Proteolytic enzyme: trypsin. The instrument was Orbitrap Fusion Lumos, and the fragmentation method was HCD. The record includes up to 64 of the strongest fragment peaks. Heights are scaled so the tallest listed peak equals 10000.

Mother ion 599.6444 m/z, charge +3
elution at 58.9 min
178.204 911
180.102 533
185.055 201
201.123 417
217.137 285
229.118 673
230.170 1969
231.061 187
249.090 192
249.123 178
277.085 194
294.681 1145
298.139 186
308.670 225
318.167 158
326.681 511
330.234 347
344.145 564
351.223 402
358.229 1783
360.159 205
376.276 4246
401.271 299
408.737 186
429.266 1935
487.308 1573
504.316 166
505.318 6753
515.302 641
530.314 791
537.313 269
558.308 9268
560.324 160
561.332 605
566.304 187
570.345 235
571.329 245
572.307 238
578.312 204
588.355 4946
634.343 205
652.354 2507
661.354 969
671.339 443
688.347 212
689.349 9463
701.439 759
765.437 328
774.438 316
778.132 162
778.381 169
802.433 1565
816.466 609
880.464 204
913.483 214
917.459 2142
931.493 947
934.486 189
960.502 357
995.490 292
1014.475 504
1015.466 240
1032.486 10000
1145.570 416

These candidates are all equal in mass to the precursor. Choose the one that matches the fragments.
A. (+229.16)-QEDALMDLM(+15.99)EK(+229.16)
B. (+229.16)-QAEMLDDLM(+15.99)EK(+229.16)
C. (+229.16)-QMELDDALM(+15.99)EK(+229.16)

Option B, (+229.16)-QAEMLDDLM(+15.99)EK(+229.16).

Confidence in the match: almost certain
Fragment assignments: 376.28 is y1; 505.32 is y2; 652.35 is y3; 326.68 is y3^2+; 765.44 is y4; 880.46 is y5; 995.49 is y6; 358.23 is b1; 429.27 is b2; 558.31 is b3; 689.35 is b4; 802.43 is b5; 917.46 is b6; 1032.49 is b7; 1145.57 is b8; 487.31 is y2-H2O; 588.36 is y3-CH4SO; 634.34 is y3-H2O; 294.68 is y3-CH4SO^2+; 318.17 is y3-NH3^2+; 701.44 is y4-CH4SO; 816.47 is y5-CH4SO; 931.49 is y6-CH4SO; 671.34 is b4-H2O; 1014.48 is b7-H2O; 1015.47 is b7-NH3; 330.23 is a1; 401.27 is a2; 530.31 is a3; 661.35 is a4; 774.44 is a5; 578.31 is parent-CH4SO^3+; 201.12 is int. LD-CO; 229.12 is int. LD; 231.06 is int. DD; 249.09 is int. M(+15.99)E-CO; 277.09 is int. M(+15.99)E; 344.15 is int. LDD; 360.16 is int. MLD; 230.17 is intact tag